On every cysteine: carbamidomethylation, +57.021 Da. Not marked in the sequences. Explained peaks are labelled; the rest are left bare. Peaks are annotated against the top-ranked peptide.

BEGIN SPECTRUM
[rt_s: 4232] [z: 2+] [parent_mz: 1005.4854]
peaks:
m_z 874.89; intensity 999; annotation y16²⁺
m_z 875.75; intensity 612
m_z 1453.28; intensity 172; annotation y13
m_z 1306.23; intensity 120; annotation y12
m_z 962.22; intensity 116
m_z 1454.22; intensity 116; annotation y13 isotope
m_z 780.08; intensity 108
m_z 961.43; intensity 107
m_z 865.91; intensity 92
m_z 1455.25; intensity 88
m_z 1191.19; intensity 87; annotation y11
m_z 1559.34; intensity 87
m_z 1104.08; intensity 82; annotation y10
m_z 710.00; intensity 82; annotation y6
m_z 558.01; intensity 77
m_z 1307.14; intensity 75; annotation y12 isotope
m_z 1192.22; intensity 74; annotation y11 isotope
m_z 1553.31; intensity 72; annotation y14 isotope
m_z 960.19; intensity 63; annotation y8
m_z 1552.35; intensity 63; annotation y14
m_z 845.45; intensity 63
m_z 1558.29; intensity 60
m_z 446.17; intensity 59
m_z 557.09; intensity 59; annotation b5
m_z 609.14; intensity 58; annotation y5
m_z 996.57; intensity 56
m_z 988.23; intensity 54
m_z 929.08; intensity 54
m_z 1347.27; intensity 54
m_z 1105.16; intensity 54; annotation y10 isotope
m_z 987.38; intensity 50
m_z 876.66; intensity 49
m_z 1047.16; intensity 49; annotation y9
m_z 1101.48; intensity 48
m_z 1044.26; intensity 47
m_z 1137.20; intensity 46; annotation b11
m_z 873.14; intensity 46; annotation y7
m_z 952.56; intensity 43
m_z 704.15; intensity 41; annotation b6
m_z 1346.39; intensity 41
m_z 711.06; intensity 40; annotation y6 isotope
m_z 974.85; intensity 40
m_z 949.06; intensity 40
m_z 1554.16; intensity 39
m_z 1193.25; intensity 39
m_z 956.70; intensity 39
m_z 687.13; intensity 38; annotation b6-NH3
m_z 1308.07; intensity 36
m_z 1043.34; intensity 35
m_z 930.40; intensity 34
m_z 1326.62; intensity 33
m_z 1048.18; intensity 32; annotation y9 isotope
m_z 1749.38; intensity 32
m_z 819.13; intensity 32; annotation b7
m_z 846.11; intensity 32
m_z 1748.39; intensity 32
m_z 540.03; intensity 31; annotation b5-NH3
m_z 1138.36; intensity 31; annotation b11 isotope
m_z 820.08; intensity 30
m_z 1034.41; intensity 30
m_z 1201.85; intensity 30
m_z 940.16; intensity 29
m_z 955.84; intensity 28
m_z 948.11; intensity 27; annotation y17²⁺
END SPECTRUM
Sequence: NFPVVFDSGSSYTYLASR
Est. probability: 99%
Competing matches: none close
Formula: C92H132N22O29
Monoisotopic mass: 2008.9531 Da
Mass error: +1.6 ppm
Intensity explained: 50%
Backbone bonds with an ion: 12 of 17
Neutral mass: 2008.956 Da
Residues whose order the peaks leave open: P3-V4, Y14-R18

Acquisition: The digestion used trypsin. Fragmentation was carried out by CID. The fragment scans are low resolution (about ±0.5 m/z).